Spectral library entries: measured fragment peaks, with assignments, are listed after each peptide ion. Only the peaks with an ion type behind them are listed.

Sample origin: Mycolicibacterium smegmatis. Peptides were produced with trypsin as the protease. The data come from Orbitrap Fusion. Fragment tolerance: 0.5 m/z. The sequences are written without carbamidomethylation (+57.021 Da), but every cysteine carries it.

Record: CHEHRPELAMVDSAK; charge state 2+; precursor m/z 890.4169
- 305.1 = 100 y3
- 881.8 = 98 precursor-H2O 2+
- 738.5 = 90 b12 2+
- 565.9 = 87 b9 2+
- 631.4 = 83 b10 2+
- 420.2 = 66 y4
- 298.0 = 50 b2
- 147.1 = 46 y1
- 721.3 = 43 y7
- 680.8 = 42 b11 2+
- 427.1 = 39 b3
- 130.1 = 26 y1-NH3
- 218.2 = 24 y2
- 519.4 = 23 y5
- 1060.6 = 21 y10
- 1261.6 = 19 b10
- 1353.7 = 18 y12
- 270.2 = 16 a2
- 1130.6 = 16 b9
- 201.1 = 15 y2-NH3
- 946.3 = 15 b7
- 1262.5 = 10 b10 isotope
- 1061.5 = 9 y10 isotope
- 200.1 = 7 y2-H2O
Conf.: secure, 99%

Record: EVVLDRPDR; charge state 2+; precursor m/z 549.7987
- 272.3 = 100 y4 2+
- 540.9 = 75 precursor-H2O 2+
- 175.1 = 74 y1
- 201.2 = 41 a2
- 924.6 = 36 b8
- 229.2 = 34 b2
- 485.3 = 33 y8 2+
- 387.2 = 21 y3
- 435.9 = 20 y7 2+
- 754.4 = 19 y6-NH3
- 641.3 = 16 y5-NH3
- 328.3 = 12 b3
- 543.5 = 10 y4
- 925.5 = 10 b8 isotope
- 852.4 = 9 y7-H2O
- 526.4 = 9 y4-NH3
- 712.4 = 8 b6
- 310.2 = 7 b3-H2O
- 753.5 = 7 y6-H2O
- 771.4 = 7 y6
- 755.4 = 6 y6-NH3 isotope
- 870.4 = 3 y7
Conf.: secure, 99%

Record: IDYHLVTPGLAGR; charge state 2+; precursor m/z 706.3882
- 136.1 = 100 imm. Y
- 770.5 = 76 y8
- 570.3 = 71 y6
- 883.6 = 69 y9
- 671.5 = 63 y7
- 529.2 = 46 b4
- 473.3 = 38 y5
- 642.5 = 36 b5
- 175.1 = 33 y1
- 884.4 = 30 y9 isotope
- 510.9 = 25 y10 2+
- 771.6 = 19 y8 isotope
- 1020.5 = 17 y10
- 232.2 = 13 y2
Conf.: secure, 99%

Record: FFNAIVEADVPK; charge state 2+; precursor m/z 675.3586
- 267.2 = 100 a2
- 244.2 = 79 y2
- 757.3 = 56 y7
- 409.2 = 40 b3
- 295.1 = 40 b2
- 480.2 = 29 b4
- 870.5 = 25 y8
- 226.2 = 21 y2-H2O
- 343.3 = 20 y3
- 658.3 = 19 y6
- 528.3 = 19 y10 2+
- 758.4 = 17 y7 isotope
- 941.7 = 16 y9
- 1055.6 = 15 y10
- 147.1 = 14 y1
- 529.3 = 14 y5
- 458.2 = 13 y4
- 129.1 = 12 y1-H2O
- 452.2 = 10 a4
- 942.5 = 6 y9 isotope
- 1056.6 = 6 y10 isotope
- 659.3 = 6 y6 isotope
- 871.4 = 4 y8 isotope
Conf.: secure, 99%